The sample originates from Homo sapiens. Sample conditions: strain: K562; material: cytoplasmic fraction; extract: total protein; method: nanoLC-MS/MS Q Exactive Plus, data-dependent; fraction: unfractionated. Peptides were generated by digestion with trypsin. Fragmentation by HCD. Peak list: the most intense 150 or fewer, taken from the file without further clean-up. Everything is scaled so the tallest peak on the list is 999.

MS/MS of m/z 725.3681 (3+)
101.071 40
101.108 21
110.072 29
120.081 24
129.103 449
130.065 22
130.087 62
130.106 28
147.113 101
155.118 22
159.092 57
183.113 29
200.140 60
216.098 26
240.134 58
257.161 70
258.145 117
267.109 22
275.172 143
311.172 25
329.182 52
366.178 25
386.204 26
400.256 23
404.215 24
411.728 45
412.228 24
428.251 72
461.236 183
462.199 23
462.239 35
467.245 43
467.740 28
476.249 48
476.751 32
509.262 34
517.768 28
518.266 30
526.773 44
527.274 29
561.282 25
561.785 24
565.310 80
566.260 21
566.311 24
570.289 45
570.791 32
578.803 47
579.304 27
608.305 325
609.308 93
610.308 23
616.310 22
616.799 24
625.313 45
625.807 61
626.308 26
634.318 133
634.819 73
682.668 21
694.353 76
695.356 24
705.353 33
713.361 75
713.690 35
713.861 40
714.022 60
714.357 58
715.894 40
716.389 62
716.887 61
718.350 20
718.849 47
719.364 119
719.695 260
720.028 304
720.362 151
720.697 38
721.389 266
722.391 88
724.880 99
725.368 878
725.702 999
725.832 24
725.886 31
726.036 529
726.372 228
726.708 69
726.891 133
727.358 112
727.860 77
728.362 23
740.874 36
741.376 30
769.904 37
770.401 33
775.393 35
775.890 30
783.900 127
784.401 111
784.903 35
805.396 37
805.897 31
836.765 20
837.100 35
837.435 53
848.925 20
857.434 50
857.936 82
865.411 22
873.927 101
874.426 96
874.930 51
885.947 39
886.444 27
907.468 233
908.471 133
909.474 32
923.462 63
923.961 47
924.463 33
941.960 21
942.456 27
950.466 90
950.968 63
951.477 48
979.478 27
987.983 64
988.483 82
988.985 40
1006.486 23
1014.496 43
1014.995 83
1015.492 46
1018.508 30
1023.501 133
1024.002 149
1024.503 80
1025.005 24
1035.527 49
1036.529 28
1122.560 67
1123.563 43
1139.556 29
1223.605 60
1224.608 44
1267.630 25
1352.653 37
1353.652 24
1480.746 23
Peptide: KAEVHEKETSQWLFGEQK
Match confidence: 0.99
PTMs: none | Chemical formula: C97H148N26O31 | Explained intensity: 89% | Cleavages seen: 17 of 17 | Organism: Homo sapiens
Assigned peaks: 147.113 = y1+ | 275.172 = y2+ | 404.215 = y3+ | 461.236 = y4+ | 608.305 = y5+ | 721.389 = y6+ | 907.468 = y7+ | 1035.527 = y8+ | 518.266 = y8++ | 1122.560 = y9+ | 1223.605 = y10+ | 1352.653 = y11+ | 1480.746 = y12+ | 740.874 = y12++ | 805.396 = y13++ | 873.927 = y14++ | 923.462 = y15++ | 987.983 = y16++ | 1023.501 = y17++ | 682.668 = y17+++ | 200.140 = b2+ | 329.182 = b3+ | 428.251 = b4+ | 565.310 = b5+ | 694.353 = b6+ | 411.728 = b7++ | 476.249 = b8++ | 526.773 = b9++ | 570.289 = b10++ | 1267.630 = b11+ | 634.318 = b11++ | 727.358 = b12++ | 783.900 = b13++ | 857.434 = b14++ | 885.947 = b15++ | 950.466 = b16++ | 1014.496 = b17++ | 129.103 = y1-H2O+ | 130.087 = y1-NH3+ | 257.161 = y2-H2O+ | 258.145 = y2-NH3+ | 386.204 = y3-H2O+ | 1018.508 = y8-NH3+ | 509.262 = y8-H2O++ | 865.411 = y14-NH3++ | 979.478 = y16-NH3++ | 1014.995 = y17-NH3++ | 183.113 = b2-NH3+ | 311.172 = b3-H2O+ | 467.245 = b8-H2O++ | 467.740 = b8-NH3++ | 517.768 = b9-H2O++ | 561.282 = b10-H2O++ | 625.313 = b11-H2O++ | 625.807 = b11-NH3++ | 718.350 = b12-H2O++ | 718.849 = b12-NH3++ | 775.393 = b13-NH3++ | 848.925 = b14-NH3++ | 941.960 = b16-NH3++ | 101.108 = a1+ | 400.256 = a4+ | 719.364 = prec-H2O+++ | 719.695 = prec-NH3+++ | 725.368 = prec+++ | 216.098 = int(SQ) | 267.109 = int(HE) | 366.178 = int(EVH) | 462.199 = int(FGEQ) | 101.071 = Imm-Q | 110.072 = Imm-H | 120.081 = Imm-F | 159.092 = Imm-W | 130.106 = y1-H2O+ iso1 | 412.228 = b7++ iso1 | 462.239 = y4+ iso1 | 476.751 = b8++ iso1 | 527.274 = b9++ iso1 | 561.785 = b10-H2O++ iso1 | 566.311 = b5+ iso1 | 570.791 = b10++ iso1 | 609.308 = y5+ iso1 | 610.308 = y5+ iso2 | 626.308 = b11-NH3++ iso1 | 634.819 = b11++ iso1 | 695.356 = b6+ iso1 | 720.028 = prec-NH3+++ iso1 | 720.362 = prec-NH3+++ iso2 | 720.697 = prec-NH3+++ iso3 | 722.391 = y6+ iso1 | 725.702 = prec+++ iso1 | 726.036 = prec+++ iso2 | 726.372 = prec+++ iso3 | 727.860 = b12++ iso1 | 728.362 = b12++ iso2 | 741.376 = y12++ iso1 | 775.890 = b13-NH3++ iso1 | 784.401 = b13++ iso1 | 784.903 = b13++ iso2 | 805.897 = y13++ iso1 | 857.936 = b14++ iso1 | 874.426 = y14++ iso1 | 874.930 = y14++ iso2 | 886.444 = b15++ iso1 | 908.471 = y7+ iso1 | 909.474 = y7+ iso2 | 923.961 = y15++ iso1 | 924.463 = y15++ iso2 | 942.456 = b16-NH3++ iso1 | 950.968 = b16++ iso1 | 951.477 = b16++ iso2 | 988.483 = y16++ iso1 | 988.985 = y16++ iso2 | 1015.492 = y17-NH3++ iso1 | 1024.002 = y17++ iso1 | 1024.503 = y17++ iso2 | 1025.005 = y17++ iso3 | 1036.529 = y8+ iso1 | 1123.563 = y9+ iso1 | 1224.608 = y10+ iso1 | 1353.652 = y11+ iso1